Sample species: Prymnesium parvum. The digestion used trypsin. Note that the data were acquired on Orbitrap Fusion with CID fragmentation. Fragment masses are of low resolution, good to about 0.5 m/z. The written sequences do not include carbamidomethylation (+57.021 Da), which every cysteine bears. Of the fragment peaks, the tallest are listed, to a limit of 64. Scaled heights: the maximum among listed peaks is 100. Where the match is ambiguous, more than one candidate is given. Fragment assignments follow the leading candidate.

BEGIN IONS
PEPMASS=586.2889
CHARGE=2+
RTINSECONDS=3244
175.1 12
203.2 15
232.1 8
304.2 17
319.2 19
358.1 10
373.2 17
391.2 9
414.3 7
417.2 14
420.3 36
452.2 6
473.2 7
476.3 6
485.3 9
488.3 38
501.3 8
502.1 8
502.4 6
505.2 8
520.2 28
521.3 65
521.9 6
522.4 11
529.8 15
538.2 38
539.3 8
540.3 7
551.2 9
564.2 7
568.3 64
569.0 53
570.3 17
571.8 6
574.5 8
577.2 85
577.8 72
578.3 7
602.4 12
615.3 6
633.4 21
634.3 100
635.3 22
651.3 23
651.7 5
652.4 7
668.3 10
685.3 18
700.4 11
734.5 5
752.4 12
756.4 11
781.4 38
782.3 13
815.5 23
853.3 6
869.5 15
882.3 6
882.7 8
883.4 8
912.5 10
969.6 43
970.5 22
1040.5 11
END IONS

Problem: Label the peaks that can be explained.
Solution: 232.1 = y2+ | 319.2 = y3+ | 420.3 = y4+ | 521.3 = y5+ | 634.3 = y6+ | 781.4 = y7+ | 882.3 = y8+ | 969.6 = y9+ | 485.3 = y9++ | 1040.5 = y10+ | 203.2 = b2+ | 391.2 = b4+ | 538.2 = b5+ | 651.3 = b6+ | 752.4 = b7+ | 853.3 = b8+ | 476.3 = y9-H2O++ | 373.2 = b4-H2O+ | 520.2 = b5-H2O+ | 633.4 = b6-H2O+ | 734.5 = b7-H2O+ | 175.1 = y1+ or a2+ | 577.2 = precursor-H2O++ | 539.3 = b5+ isotope | 635.3 = y6+ isotope | 782.3 = y7+ isotope | 970.5 = y9+ isotope

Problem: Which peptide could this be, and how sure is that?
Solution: MASTFITTSGR (almost certain, 99%)

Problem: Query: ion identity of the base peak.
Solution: m/z 634.3 is y6+: the last 6 residues (ITTSGR), charge 1+.

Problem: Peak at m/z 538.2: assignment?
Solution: m/z 538.2 = b5+; the first 5 residues (MASTF), charge 1+.

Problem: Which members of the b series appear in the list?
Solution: b2, b4, b5, b6, b7 and b8.